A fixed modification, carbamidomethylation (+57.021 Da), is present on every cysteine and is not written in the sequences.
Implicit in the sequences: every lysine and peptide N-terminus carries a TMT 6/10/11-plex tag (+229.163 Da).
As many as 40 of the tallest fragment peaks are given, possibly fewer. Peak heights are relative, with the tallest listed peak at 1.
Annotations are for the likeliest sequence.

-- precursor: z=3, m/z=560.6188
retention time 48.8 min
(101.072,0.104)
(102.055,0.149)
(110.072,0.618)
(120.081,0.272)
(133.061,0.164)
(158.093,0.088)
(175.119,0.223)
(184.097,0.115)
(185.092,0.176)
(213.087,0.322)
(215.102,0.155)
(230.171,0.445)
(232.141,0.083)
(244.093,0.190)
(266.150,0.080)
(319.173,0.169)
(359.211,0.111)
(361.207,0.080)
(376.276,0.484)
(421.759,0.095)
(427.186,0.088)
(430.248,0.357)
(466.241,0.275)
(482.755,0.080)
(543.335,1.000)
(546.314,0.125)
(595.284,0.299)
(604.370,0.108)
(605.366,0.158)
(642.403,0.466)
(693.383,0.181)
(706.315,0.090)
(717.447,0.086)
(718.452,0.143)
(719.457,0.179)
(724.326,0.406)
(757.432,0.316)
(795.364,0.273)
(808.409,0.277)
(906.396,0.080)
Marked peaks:
  175.119 y1
  232.141 y2
  319.173 y3
  466.241 y4
  595.284 y5
  724.326 y6
  795.364 y7
  359.211 b1
  430.248 b2
  543.335 b3
  642.403 b4
  757.432 b5
  158.093 y1-NH3
  706.315 y6-H2O
  906.396 y8-NH3
  215.102 internal-VD
  244.093 internal-DQ
  101.072 imm(Q)
  102.055 imm(E)
  120.081 imm(F)
  230.171 intact tag
Top hit: EALVDQAEEFSGR (firm, 99%)
Modified residues: only the fixed ones
Formula: C69[13C]4H115N18[15N]O26
Monoisotopic mass: 1678.8365 Da
Explained intensity: 61%
Bond coverage: 12 of 12
Order not shown by the fragments: none

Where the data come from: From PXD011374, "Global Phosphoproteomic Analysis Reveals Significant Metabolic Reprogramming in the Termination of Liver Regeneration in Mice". The sample is from Mus musculus. Experimental condition: material: liver; extract: phosphopeptides (IMAC enrichment). Enzymatic digestion was performed using trypsin. Mass spectrometer Q Exactive Plus, fragmentation HCD.